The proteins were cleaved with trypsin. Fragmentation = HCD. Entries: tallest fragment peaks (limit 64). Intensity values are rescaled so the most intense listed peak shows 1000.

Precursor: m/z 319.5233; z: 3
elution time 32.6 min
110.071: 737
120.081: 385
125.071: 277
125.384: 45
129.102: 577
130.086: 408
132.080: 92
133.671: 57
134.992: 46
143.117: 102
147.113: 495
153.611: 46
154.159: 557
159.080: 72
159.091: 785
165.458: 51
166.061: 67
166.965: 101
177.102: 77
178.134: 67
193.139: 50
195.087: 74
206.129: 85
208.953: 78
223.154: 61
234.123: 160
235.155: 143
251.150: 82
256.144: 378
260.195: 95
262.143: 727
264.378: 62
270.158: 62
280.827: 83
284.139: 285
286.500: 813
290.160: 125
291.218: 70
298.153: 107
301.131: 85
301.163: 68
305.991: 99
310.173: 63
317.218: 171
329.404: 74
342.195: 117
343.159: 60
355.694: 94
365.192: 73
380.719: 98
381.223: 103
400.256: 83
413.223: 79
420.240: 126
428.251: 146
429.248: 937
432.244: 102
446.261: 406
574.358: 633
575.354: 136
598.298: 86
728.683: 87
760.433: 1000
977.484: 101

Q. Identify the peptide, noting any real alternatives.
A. VPWKEGIK, 0.99

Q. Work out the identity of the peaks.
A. 760.433 = y6; 429.248 = y7^2; 286.500 = y7^3; 159.091 = Imm-W; 574.358 = y5; 129.102 = y1-H2O; 147.113 = y1; 130.086 = y1-NH3; 446.261 = y4; 317.218 = y3; 428.251 = y4-H2O; 420.240 = y7-H2O^2; 380.719 = y6^2; 260.195 = y2; 598.298 = internal PWKEG; 365.192 = b3-H2O